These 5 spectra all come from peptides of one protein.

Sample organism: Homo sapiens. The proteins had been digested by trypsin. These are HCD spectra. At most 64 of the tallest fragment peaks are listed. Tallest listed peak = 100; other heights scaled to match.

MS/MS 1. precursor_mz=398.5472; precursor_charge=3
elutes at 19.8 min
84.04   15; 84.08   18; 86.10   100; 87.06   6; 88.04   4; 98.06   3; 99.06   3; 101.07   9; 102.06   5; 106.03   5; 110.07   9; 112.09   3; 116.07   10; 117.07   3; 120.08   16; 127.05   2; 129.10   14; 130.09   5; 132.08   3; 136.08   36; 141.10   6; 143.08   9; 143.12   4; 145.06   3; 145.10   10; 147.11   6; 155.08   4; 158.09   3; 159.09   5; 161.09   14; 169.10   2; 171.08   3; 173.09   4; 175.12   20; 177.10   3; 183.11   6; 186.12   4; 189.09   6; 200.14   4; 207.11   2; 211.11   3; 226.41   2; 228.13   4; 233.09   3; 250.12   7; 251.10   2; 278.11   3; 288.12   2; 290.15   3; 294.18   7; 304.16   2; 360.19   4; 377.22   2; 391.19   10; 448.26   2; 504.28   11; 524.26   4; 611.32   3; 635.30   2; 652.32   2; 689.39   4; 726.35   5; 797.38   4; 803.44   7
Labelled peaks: {"Imm-L/I": 86.10, "Imm-Y": 136.08, "y1": 175.12, "y4": 504.28, "b3": 391.19, "b6": 803.44, "int(NY-CO)": 250.12, "Imm-N": 87.06, "y5": 689.39, "Imm-D": 88.04, "a2": 200.14, "b2": 228.13, "Imm-R-NH3": 112.09, "int(NY)": 278.11, "y1-NH3": 158.09, "b2-NH3": 211.11, "y2": 290.15}
Top hit: LNYNK(cam)LTDR
Reliability: 90%

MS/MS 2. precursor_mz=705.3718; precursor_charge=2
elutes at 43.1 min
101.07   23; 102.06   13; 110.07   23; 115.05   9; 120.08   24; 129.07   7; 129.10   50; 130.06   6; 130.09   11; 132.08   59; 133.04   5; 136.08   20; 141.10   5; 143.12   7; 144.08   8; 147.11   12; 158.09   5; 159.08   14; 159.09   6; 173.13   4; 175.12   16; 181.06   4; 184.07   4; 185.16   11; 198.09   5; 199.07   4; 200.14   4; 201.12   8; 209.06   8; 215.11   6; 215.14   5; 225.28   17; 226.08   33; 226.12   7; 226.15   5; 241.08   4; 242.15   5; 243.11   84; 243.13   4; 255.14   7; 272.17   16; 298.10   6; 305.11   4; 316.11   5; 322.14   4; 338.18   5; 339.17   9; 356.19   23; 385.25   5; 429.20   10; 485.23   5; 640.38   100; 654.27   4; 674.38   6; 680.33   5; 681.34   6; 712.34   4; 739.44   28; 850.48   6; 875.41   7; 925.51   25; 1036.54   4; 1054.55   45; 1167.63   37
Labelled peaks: {"y6": 640.38, "b2": 243.11, "y9": 1054.55, "y10": 1167.63, "b2-NH3": 226.08, "y7": 739.44, "y8": 925.51, "b3": 356.19, "Imm-Q": 101.07, "y1": 175.12, "y2": 272.17, "int(SA)": 159.08, "Imm-E": 102.06, "int(LEE(cam))": 429.20, "b3-NH3": 339.17, "y2-NH3": 255.14, "int(EE(cam)-H2O)": 298.10, "a2": 215.11, "b4": 485.23, "int(LE-CO)": 215.14, "y3": 385.25, "int(QL)": 242.15, "y1-NH3": 158.09, "int(EE(cam))": 316.11, "b3-H2O": 338.18, "int(LE)": 243.13, "b5-NH3": 654.27, "y9-H2O": 1036.54}
Top hit: NQLEE(cam)VPSALPR
Reliability: 90%

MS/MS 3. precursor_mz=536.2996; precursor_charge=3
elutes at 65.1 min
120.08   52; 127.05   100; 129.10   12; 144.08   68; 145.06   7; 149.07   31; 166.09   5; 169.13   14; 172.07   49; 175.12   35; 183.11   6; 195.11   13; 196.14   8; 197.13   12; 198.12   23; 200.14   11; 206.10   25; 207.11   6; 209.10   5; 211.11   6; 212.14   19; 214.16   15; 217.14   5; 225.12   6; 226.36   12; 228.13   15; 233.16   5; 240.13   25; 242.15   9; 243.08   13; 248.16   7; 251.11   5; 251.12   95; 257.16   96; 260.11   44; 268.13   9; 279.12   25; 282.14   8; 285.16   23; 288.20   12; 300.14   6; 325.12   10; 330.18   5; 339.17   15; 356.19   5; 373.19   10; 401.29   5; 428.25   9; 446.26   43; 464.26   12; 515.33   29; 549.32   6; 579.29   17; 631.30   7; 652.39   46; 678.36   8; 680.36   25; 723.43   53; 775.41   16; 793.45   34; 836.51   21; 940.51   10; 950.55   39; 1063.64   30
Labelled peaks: {"a2": 257.16, "a1": 144.08, "y6": 723.43, "b1": 172.07, "y5": 652.39, "y8": 950.55, "y1": 175.12, "y9": 1063.64, "y4": 515.33, "b2": 285.16, "y7": 836.51, "y2": 288.20, "int(LMQ)": 373.19, "b2-NH3": 268.13, "int(QLN)": 356.19, "y3": 401.29}
Top hit: (cam)-NLMQLNLAHNILR
Reliability: 85%

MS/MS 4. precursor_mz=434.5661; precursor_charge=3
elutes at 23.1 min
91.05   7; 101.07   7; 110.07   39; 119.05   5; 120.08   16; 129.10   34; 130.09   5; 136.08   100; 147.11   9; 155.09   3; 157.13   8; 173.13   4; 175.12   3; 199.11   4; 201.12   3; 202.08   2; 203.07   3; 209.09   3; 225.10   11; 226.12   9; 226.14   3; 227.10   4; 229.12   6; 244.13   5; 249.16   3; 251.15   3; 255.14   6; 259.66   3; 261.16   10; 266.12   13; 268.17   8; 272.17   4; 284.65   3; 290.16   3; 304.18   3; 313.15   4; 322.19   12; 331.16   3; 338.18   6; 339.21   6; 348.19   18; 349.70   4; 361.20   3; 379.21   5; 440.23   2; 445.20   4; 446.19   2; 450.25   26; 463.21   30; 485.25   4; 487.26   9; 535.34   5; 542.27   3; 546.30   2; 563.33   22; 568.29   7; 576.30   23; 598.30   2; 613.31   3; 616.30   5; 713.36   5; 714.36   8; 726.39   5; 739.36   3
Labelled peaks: {"Imm-Y": 136.08, "Imm-H": 110.07, "y1-H2O": 129.10, "y4": 463.21, "b4": 450.25, "y5": 576.30, "b5": 563.33, "y3": 348.19, "int(HQ)": 266.12, "b3": 322.19, "y2": 261.16, "y1": 147.11, "a2": 157.13, "Imm-Q": 101.07, "int(LD)": 229.12, "int(IHQ)": 379.21, "a5": 535.34, "b6": 726.39, "y2-NH3": 244.13, "y1-NH3": 130.09, "y4-H2O": 445.20, "int(IH)": 251.15, "b3-H2O": 304.18, "int(HQLY)": 542.27, "int(LD-CO)": 201.12, "y6": 739.36, "y3-NH3": 331.16, "int(DS)": 203.07, "b5-NH3": 546.30, "int(SN)": 202.08, "y4-NH3": 446.19}
Top hit: AIHQLYLDSNK
Reliability: 99%

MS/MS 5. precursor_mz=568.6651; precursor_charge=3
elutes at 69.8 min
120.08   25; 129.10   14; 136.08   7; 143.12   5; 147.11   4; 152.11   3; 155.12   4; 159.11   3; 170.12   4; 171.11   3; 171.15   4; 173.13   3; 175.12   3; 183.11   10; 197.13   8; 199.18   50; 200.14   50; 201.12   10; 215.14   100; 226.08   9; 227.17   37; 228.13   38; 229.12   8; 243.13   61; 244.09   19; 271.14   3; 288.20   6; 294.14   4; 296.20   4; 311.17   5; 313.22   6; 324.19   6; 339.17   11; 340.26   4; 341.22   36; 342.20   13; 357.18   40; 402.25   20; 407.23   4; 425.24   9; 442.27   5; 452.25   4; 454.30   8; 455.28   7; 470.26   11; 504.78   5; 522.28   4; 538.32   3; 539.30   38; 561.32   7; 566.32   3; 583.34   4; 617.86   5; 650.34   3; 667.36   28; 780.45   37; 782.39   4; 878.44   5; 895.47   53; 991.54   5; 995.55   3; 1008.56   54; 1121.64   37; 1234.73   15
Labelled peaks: {"a2": 215.14, "b2": 243.13, "y8": 1008.56, "y7": 895.47, "int(NL-CO)": 200.14, "int(LL-CO)": 199.18, "b3": 357.18, "int(NL)": 228.13, "y4": 539.30, "y9": 1121.64, "y6": 780.45, "int(LL)": 227.17, "int(NLL)": 341.22, "y5": 667.36, "y3": 402.25, "int(EN)": 244.09, "y10": 1234.73, "int(LLD)": 342.20, "b4": 470.26, "b3-H2O": 339.17, "int(LD-CO)": 201.12, "int(EN-H2O)": 226.08, "int(NLLL)": 454.30, "int(LD)": 229.12, "y9 2+": 561.32, "y2": 288.20, "y8 2+": 504.78, "y10 2+": 617.86, "y7-NH3": 878.44, "a4": 442.27, "int(LLL)": 340.26, "b5": 583.34, "b4-H2O": 452.25, "y4-NH3": 522.28, "b5-NH3": 566.32, "y5-NH3": 650.34}
Top hit: LENLLLLDLQHNRL
Reliability: 99%

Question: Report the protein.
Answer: Prolargin (PRELP, P51888).

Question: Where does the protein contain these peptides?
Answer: NQLEEVPSALPR (160-171), LENLLLLDLQHNRL (194-207), NLMQLNLAHNILR (222-234), AIHQLYLDSNK (243-253), LNYNKLTDR (273-281).

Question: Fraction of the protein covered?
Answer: 15%, that is 59 of 382 residues.